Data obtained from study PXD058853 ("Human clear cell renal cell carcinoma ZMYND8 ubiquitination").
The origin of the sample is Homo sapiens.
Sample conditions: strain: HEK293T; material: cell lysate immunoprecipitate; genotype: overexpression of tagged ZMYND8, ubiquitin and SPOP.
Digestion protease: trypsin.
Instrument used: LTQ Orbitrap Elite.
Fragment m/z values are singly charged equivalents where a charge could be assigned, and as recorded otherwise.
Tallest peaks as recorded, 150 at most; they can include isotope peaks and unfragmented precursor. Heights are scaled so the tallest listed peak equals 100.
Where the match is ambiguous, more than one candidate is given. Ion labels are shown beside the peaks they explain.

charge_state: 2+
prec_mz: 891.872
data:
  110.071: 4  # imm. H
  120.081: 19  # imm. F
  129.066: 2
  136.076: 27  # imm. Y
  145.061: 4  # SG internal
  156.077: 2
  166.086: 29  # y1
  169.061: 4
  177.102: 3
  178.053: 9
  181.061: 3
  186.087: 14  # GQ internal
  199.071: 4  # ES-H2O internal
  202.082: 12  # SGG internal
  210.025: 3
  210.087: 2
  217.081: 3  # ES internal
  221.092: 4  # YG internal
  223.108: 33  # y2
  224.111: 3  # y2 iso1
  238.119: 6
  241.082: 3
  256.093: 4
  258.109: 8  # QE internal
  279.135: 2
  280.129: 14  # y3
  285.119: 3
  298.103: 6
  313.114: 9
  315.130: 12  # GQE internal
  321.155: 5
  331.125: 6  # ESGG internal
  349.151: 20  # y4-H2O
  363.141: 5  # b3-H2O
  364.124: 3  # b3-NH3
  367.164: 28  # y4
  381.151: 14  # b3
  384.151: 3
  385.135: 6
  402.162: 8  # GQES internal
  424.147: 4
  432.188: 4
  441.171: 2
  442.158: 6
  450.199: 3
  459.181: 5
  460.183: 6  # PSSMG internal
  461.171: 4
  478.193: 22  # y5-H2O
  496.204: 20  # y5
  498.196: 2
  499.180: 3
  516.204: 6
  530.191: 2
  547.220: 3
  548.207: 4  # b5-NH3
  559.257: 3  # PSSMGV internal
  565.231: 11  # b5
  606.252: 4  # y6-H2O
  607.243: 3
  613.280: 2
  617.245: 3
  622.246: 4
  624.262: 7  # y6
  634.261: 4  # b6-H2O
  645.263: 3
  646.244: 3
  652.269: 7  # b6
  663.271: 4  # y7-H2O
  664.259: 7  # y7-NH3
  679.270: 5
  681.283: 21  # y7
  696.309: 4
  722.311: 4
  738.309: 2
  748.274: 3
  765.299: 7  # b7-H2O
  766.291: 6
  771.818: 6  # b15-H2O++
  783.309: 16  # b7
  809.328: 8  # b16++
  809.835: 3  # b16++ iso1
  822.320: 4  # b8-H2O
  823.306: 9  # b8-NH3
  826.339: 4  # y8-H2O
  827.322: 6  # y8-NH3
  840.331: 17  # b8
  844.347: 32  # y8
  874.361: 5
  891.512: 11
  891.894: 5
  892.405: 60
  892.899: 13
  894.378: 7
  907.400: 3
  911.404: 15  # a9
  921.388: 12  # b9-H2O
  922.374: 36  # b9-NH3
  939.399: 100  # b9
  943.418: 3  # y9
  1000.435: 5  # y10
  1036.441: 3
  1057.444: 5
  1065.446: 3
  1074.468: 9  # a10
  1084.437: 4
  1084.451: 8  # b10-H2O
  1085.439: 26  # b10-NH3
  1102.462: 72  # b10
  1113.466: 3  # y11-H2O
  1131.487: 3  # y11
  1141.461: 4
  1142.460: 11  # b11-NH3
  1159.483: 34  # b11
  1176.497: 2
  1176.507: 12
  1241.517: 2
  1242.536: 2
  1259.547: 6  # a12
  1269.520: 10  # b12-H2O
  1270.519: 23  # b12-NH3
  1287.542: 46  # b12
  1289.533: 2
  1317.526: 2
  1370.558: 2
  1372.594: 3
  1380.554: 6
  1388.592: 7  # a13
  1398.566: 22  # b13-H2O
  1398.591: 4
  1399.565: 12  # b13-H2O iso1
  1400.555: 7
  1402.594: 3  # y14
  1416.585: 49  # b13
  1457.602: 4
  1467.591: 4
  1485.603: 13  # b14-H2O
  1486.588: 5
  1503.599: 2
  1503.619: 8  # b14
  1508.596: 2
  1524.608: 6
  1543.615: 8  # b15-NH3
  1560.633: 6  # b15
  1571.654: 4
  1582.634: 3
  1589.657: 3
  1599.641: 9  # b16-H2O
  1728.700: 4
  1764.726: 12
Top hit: QDHPSSMGVYGQESGGF, 99%
Mods: none
Chemical formula: C75H107N21O28S
Monoisotopic mass: 1781.7315 Da
Share of listed intensity explained: 74%
Protein match: RNA-binding protein EWS (EWSR1, Q01844)
Cleavage: one end was not made by the enzyme
Residues the ladder does not order: Q1-H3, P4-S5